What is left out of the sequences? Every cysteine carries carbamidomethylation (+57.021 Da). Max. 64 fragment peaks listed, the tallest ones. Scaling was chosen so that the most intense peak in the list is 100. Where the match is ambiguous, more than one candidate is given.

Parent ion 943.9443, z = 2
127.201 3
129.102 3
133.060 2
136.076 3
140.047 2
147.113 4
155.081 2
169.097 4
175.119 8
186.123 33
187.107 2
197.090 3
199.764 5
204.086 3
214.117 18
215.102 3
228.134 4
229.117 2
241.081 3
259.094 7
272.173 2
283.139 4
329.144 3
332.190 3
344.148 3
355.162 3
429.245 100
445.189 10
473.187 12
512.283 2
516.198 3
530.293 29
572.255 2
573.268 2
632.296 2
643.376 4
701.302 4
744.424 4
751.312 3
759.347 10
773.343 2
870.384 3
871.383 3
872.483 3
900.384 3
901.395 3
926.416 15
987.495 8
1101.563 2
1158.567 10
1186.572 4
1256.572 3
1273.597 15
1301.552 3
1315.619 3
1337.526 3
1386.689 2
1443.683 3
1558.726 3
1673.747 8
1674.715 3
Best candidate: NVDN[Deamidated]GLDGNDQTLTPGQK
Confidence: almost certain
Other candidates: none found
Precursor mass error: +4.6 ppm
Bond coverage: 15 of 17
Precursor neutral mass: 1885.874 Da
Peak annotations: 147.11 (y1 +K) | 332.19 (y3 +GQ) | 429.25 (y4 +P) | 530.29 (y5 +T) | 643.38 (y6 +L) | 744.42 (y7 +T) | 872.48 (y8 +Q) | 987.50 (y9 +D) | 1101.56 (y10 +N) | 1158.57 (y11 +G) | 1273.60 (y12 +D) | 1386.69 (y13 +L) | 1443.68 (y14 +G) | 1558.73 (y15 +N[Deamidated]) | 1673.75 (y16 +D) | 214.12 (b2 +NV) | 329.14 (b3 +D) | 900.38 (b9) | 129.10 (y1-H2O) | 512.28 (y5-H2O) | 1256.57 (y12-NH3) | 197.09 (b2-NH3) | 186.12 (a2) | 155.08 (internal-PG) | 187.11 (internal-VD-CO) | 215.10 (internal-VD) | 229.12 (internal-LD) | 283.14 (internal-PGQ) | 901.40 (b9 iso1)

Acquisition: The protein sample was treated with trypsin for digestion. The data were collected using HCD fragmentation.